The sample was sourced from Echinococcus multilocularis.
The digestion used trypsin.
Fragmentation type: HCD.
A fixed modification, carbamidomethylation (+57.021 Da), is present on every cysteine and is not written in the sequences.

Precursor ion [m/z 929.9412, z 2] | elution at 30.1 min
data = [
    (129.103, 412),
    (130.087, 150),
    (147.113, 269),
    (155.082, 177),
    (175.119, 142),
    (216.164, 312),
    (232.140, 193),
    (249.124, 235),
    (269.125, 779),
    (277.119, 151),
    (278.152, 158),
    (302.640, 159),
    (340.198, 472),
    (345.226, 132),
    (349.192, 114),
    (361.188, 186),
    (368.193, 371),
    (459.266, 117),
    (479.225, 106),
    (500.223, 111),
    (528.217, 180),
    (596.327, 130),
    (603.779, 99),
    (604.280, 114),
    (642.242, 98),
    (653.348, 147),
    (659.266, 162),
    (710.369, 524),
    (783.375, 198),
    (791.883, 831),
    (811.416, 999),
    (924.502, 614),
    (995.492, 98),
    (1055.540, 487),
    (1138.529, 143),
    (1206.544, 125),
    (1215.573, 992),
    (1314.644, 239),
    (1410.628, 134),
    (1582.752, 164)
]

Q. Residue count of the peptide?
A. 17 residues in total.

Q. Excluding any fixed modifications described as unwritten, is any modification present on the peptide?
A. No, none to report.

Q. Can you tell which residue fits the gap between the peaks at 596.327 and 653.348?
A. Here the gap is 57.021, a match for glycine (G) with its residue mass of 57.021.

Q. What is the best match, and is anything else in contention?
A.
1. FEPGNVCMITGGHNLGR - confident, 99%

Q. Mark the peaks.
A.
155.08: int PG
175.12: y1
232.14: y2
249.12: a2
269.13: int PGN
277.12: b2
345.23: y3
368.19: int PGNV
459.27: y4
596.33: y5
653.35: y6
659.27: int PGNVCM
710.37: y7
783.38: y15-NH3 2+
791.88: y15 2+
811.42: y8
924.50: y9
1055.54: y10
1215.57: y11
1314.64: y12
1582.75: y15

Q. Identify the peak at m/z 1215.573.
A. Ion: y11. m/z: 1215.573. Corresponds to the last 11 residues (CMITGGHNLGR), charge 1+.